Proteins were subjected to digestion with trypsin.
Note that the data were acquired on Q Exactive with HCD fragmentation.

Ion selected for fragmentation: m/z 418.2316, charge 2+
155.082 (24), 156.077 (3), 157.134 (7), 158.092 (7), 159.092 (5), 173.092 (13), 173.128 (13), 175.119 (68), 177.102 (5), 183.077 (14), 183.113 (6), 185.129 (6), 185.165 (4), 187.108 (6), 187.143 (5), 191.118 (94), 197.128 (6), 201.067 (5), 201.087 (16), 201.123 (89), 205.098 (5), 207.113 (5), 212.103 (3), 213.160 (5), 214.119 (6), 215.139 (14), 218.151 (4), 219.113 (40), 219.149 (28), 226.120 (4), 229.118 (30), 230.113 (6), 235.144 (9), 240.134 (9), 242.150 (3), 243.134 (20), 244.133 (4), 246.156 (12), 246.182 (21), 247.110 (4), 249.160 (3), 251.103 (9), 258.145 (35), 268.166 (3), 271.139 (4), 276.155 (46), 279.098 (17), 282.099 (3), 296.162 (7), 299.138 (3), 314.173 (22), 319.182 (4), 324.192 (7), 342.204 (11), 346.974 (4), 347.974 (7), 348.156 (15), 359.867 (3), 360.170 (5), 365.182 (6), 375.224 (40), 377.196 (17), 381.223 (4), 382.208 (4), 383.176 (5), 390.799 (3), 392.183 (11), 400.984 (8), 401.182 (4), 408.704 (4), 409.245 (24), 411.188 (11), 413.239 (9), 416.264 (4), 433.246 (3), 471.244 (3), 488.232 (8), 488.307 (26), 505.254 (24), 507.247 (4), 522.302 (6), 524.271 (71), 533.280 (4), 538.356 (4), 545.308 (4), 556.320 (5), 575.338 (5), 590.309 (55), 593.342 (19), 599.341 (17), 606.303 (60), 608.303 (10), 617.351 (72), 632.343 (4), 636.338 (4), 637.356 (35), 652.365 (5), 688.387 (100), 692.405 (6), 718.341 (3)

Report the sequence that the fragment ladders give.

A neutral mass of 834.449 Da follows from the precursor at m/z 418.2316 with charge 2+.

y ladder (C-terminus first), start = water + proton (19.018):
y2 276.155: +257.137 = a gap that could be E + K, or R + T
y3 375.224: +99.069 = V
y4 488.307: +113.083 = L/I
y5 617.351: +129.044 = E
y6 688.387: +71.036 = A
Whole peptide (MH+) minus the last y ion: 147.07 = F

The b-ion series, read from the N-terminus, with a start of 1.007 (one proton):
b2 219.113: +218.106 = a gap that could be A + F
b3 348.156: +129.043 = E

What the steps support is FAELV<gap 257.137>; they leave the rest open. Mass does not tell L from I, so L stands for either.

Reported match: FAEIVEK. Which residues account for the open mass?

Gap 257.137 -> EK (257.138)
Calculated mass 834.449 Da; observed 834.449 Da.

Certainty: probable
Ions assigned:
mz,ion
191.118,a2+
219.113,b2+
258.145,y2-H2O+
276.155,y2+
324.192,EIV-H2O internal
342.204,EIV internal
348.156,b3+
375.224,y3+
413.239,AEIV internal
471.244,EIVE internal
488.307,y4+
599.341,y5-H2O+
617.351,y5+
688.387,y6+
Further peaks fit a co-eluting peptide: EALDYVK/2 at m/z 419.22, with b2+ 201.087, y2+ 246.182, b3+ 314.173, y3+ 409.245, y4+ 524.271, y5+ 637.356